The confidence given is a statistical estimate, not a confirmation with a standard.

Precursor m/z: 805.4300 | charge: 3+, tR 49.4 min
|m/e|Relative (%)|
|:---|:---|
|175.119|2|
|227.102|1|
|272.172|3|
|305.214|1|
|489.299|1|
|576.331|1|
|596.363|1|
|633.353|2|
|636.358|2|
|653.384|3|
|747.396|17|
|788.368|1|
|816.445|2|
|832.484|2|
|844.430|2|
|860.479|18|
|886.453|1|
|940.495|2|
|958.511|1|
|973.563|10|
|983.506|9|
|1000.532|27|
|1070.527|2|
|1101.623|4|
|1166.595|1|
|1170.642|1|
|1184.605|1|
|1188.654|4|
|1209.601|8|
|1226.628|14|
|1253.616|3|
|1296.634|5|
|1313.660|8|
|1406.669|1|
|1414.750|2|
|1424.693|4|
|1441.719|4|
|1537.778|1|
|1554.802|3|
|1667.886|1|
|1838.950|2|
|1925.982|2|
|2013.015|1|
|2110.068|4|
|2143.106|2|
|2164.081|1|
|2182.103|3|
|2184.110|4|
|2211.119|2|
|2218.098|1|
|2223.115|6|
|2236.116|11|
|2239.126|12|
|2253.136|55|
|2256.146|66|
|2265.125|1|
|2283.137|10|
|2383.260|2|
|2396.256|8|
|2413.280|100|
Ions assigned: y1 (175.119), y2 (272.172), y5 (596.363), y6 (653.384), y7 (816.445), y9 (1000.532), y11 (1226.628), y12 (1313.660), y13 (1441.719), y14 (1554.802), y15 (1667.886), y17 (1838.950), y18 (1925.982), y19 (2013.015), b2 (489.299), b3 (576.331), b4 (633.353), b5 (747.396), b6 (860.479), b7 (973.563), b8 (1101.623), b9 (1188.654), b11 (1414.750), b18 (2143.106), y6-NH3 (636.358), y8-NH3 (886.453), y9-NH3 (983.506), y11-NH3 (1209.601), y12-NH3 (1296.634), y13-NH3 (1424.693), y14-NH3 (1537.778), b9-H2O (1170.642), a6 (832.484), tag ion (305.214)
Interpretation: (tmtpro)-PSSGNLLQSPEPSYGPARPR
Reliability: almost certain, 99%
Modifications: a TMTpro tag on the N-terminus
Monoisotopic mass: 2413.2675 Da
Matched intensity: 36%
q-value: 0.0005
Protein: Ras/Rap GTPase-activating protein SynGAP (Syngap1, Q9QUH6)
Protein positions: 1086-1105
Organism: Rattus norvegicus
Neutral mass: 2413.268 Da
Stretches of unproven order: P10-E11, P12-S13, P16-R18

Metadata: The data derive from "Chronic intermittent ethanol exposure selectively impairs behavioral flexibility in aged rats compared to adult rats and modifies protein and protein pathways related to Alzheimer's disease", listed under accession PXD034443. Species sampled: Rattus norvegicus. Sample details: material: hippocampus; time: aged (70 weeks old at start); tmt mix: ethanol gavage and water gavage rats; fraction: 4. Protease: trypsin. The mass spectrometer was Q Exactive HF.